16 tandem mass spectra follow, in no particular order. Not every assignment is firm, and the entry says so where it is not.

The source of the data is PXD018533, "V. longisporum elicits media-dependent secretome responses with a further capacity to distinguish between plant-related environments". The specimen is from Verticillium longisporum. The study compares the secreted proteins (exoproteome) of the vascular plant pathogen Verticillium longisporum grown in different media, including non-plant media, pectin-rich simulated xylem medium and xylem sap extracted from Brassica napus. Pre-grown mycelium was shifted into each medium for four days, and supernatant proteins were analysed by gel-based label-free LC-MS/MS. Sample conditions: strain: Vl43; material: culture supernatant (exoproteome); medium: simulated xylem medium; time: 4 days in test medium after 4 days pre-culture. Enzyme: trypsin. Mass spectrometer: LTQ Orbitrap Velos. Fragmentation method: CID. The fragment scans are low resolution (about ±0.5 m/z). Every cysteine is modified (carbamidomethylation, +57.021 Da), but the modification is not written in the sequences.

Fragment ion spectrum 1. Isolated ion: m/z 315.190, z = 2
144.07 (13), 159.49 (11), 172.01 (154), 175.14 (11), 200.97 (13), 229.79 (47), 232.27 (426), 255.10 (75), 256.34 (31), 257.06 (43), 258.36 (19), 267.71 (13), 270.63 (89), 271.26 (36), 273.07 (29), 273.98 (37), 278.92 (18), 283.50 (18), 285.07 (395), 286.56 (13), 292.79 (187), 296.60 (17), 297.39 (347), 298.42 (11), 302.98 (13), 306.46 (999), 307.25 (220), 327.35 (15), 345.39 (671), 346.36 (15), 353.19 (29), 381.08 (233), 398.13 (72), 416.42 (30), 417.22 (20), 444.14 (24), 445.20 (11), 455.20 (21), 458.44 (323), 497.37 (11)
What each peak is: none made
Best candidate: no peptide assigned

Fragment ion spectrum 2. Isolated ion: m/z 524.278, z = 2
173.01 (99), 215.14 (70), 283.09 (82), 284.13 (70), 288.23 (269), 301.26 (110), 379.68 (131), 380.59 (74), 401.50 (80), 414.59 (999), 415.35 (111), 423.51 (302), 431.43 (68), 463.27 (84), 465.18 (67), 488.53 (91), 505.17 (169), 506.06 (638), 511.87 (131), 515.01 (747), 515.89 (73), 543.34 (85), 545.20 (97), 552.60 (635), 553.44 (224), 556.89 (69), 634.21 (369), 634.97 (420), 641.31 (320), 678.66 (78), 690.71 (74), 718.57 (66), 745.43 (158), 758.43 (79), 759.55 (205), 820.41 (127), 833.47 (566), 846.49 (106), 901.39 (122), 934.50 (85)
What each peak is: 718.57 [y7]; 833.47 [y8]; 934.50 [y9]; 215.14 [b2]; 901.39 [b9]; 543.34 [b5-H2O]; 515.01 [prec-H2O 2+]
Best candidate: LTDACGLAVK, favoured

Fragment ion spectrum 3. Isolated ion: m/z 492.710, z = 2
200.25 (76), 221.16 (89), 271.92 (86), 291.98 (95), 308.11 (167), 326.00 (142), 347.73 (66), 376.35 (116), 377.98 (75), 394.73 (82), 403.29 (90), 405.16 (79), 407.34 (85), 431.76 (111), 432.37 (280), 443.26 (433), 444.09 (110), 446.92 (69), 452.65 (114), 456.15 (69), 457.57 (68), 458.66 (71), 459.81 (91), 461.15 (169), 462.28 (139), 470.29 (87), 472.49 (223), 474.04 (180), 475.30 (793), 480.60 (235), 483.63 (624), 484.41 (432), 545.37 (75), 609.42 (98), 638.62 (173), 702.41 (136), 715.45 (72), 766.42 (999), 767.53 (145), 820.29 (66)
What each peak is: 376.35 [y3]; 638.62 [y5]; 766.42 [y7]; 457.57 [y8 2+]; 609.42 [b6]; 820.29 [b8-H2O]; 483.63 [prec-H2O 2+]; 767.53 [y7 M+1]
Best candidate: AM(ox)GAM(ox)DQTK, outside chance

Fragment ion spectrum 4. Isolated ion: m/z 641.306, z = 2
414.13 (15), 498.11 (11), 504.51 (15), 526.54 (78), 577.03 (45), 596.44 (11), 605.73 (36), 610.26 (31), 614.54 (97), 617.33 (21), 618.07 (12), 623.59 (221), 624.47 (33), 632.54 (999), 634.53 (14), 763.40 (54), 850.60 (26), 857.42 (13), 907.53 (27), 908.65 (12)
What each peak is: 504.51 [y5]; 763.40 [y8]; 850.60 [y9]; 907.53 [y10]; 526.54 [y12 2+]; 577.03 [y13 2+]; 632.54 [prec-H2O 2+]; 908.65 [y10 M+1]
Best candidate: ETGSGSTGTSGGKR, secure
Calculated mass: 1280.5957 Da | Share of listed intensity explained: 71% | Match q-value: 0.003 | Order taken from the database: G3-S4, T7-T9, S10-R14

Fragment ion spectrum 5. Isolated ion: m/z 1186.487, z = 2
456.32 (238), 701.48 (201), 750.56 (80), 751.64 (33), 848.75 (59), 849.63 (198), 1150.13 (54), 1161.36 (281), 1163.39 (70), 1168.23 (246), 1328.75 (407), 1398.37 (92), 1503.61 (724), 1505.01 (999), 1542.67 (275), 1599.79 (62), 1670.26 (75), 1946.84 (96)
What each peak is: none made
Best candidate: no confident match

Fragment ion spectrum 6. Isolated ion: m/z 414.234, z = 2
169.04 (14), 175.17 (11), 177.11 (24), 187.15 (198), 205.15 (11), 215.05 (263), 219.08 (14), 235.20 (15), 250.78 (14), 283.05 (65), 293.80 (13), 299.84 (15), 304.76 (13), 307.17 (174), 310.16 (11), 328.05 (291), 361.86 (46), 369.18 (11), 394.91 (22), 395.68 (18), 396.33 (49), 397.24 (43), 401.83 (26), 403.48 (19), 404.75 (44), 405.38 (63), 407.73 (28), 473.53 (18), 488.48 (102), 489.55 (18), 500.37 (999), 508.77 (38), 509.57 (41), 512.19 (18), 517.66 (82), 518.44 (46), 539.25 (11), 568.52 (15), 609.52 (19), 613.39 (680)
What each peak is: 500.37 [y4]; 613.39 [y5]; 307.17 [y5 2+]; 215.05 [b2]; 328.05 [b3]; 187.15 [a2]; 405.38 [prec-H2O 2+]
Best candidate: DVLPLDR, favoured

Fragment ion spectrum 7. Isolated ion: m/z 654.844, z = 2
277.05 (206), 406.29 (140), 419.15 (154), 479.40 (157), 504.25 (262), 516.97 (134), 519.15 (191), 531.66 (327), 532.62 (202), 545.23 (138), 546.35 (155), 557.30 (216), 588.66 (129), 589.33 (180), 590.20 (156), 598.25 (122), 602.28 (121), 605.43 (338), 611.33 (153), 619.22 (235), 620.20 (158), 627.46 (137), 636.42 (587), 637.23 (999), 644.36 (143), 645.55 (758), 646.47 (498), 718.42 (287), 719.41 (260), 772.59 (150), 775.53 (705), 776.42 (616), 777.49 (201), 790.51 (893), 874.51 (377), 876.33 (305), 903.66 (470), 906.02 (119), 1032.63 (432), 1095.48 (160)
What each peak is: 504.25 [y4]; 605.43 [y5]; 790.51 [y8]; 903.66 [y9]; 1032.63 [y10]; 516.97 [y10 2+]; 277.05 [b2]; 406.29 [b3]; 519.15 [b4]; 644.36 [y6-H2O]; 874.51 [b9-H2O]
Best candidate: LYEIGAGTSEIR, probable
Calculated mass: 1307.6721 Da | Share of listed intensity explained: 30% | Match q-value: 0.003 | Order taken from the database: L1-Y2, G5-G7, S9-R12

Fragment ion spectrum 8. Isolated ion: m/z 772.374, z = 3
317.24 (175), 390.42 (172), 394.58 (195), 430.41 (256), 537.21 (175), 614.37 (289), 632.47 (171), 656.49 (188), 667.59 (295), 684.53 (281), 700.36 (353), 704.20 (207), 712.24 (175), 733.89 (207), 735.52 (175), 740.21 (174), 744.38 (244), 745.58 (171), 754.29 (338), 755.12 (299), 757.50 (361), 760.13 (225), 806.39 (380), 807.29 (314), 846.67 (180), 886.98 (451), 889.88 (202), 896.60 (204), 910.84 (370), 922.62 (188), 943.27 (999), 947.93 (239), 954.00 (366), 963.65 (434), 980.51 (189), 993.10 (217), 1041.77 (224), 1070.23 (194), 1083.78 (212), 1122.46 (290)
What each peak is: none made
Best candidate: unidentified

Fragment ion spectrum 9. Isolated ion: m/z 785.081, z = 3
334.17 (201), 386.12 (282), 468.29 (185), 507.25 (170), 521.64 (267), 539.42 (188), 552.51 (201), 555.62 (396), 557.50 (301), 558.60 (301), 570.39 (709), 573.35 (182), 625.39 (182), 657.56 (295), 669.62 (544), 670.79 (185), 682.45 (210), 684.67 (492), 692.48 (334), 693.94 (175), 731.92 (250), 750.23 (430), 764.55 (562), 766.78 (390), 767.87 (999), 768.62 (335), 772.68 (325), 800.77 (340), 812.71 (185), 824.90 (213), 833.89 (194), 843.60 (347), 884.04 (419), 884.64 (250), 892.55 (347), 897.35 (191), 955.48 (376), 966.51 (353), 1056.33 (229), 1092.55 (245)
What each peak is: none made
Best candidate: none found

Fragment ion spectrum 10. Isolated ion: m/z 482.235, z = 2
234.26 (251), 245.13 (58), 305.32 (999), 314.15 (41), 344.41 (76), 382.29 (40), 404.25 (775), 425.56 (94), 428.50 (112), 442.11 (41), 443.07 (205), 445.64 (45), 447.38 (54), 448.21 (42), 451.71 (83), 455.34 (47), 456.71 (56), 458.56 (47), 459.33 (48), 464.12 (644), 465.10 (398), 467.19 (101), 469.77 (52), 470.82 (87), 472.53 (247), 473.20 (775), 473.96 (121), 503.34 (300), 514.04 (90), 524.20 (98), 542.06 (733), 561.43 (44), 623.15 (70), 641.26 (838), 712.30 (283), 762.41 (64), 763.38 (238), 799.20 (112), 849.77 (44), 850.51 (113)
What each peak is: 234.26 [y2]; 305.32 [y3]; 404.25 [y4]; 503.34 [y5]; 314.15 [b3-H2O]; 443.07 [b4-H2O]; 641.26 [b6-H2O]; 712.30 [b7-H2O]; 473.20 [prec-H2O 2+]
Best candidate: ESDEVVASK, probable
Calculated mass: 962.4557 Da | Share of listed intensity explained: 52% | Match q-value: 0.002 | Order taken from the database: E1-E4, S8-K9

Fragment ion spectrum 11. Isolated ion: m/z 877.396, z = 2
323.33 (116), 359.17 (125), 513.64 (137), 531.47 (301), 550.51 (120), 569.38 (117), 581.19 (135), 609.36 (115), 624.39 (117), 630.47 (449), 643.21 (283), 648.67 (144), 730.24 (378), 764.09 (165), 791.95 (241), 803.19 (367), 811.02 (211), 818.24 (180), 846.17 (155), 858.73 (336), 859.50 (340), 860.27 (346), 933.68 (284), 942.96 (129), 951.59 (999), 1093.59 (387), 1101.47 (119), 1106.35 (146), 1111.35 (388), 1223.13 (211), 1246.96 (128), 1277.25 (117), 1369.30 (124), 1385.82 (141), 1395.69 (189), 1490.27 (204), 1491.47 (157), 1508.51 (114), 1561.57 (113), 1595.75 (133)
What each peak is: none made
Best candidate: not identified

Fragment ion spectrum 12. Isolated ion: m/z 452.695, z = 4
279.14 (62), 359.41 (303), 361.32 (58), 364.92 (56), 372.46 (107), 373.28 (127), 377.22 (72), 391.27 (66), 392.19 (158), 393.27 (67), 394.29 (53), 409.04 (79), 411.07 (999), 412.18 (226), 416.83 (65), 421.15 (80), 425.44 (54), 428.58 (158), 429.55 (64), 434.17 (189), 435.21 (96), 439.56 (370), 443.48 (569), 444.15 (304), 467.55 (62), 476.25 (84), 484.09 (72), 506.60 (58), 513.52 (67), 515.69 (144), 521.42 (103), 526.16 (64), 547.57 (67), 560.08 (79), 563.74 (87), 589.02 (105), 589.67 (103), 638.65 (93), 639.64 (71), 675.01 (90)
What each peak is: none made
Best candidate: none found

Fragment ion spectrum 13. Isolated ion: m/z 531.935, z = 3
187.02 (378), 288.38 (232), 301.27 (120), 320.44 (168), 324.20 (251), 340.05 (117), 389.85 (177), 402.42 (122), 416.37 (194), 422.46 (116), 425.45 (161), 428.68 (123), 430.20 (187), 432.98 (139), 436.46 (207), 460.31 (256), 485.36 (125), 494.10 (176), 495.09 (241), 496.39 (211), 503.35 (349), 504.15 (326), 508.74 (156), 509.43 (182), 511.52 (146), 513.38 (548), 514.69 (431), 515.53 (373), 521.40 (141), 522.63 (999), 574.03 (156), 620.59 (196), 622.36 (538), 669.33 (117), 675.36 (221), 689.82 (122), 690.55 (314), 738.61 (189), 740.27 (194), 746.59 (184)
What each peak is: none made
Best candidate: unidentified

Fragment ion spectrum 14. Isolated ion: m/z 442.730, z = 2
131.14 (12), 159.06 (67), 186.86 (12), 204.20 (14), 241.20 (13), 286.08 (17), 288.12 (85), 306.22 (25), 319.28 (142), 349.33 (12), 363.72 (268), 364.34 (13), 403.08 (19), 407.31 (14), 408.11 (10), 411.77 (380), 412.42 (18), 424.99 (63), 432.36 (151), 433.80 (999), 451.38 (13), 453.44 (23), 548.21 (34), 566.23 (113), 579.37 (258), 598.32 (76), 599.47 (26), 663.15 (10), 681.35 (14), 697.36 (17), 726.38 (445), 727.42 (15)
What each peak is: none made
Best candidate: unassigned

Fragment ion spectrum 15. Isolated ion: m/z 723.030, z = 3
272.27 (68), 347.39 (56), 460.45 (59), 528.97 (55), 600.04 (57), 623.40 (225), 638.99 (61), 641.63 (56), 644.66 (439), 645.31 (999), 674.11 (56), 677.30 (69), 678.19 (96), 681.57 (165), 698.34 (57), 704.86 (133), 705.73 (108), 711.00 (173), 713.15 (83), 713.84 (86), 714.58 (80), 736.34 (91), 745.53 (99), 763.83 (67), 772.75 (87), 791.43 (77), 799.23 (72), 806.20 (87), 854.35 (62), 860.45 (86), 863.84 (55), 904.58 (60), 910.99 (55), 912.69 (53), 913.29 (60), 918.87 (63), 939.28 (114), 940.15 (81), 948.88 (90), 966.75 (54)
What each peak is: 736.34 [y6]; 678.19 [b6]; 806.20 [b7]; 772.75 [b15 2+]; 939.28 [b18 2+]
Best candidate: SQVSYIQPLGNGDAIYIGDR picked at isotope +1, outside chance

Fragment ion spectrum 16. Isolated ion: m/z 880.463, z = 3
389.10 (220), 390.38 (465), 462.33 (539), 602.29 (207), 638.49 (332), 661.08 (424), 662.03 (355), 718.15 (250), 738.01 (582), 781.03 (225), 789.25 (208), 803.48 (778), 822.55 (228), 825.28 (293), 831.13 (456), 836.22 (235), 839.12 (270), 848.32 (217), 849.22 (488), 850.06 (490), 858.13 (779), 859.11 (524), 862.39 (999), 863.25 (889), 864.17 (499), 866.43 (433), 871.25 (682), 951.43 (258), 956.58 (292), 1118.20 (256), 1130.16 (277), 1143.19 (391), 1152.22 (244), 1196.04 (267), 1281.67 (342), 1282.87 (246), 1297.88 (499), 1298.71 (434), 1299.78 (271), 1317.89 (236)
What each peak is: none made
Best candidate: none found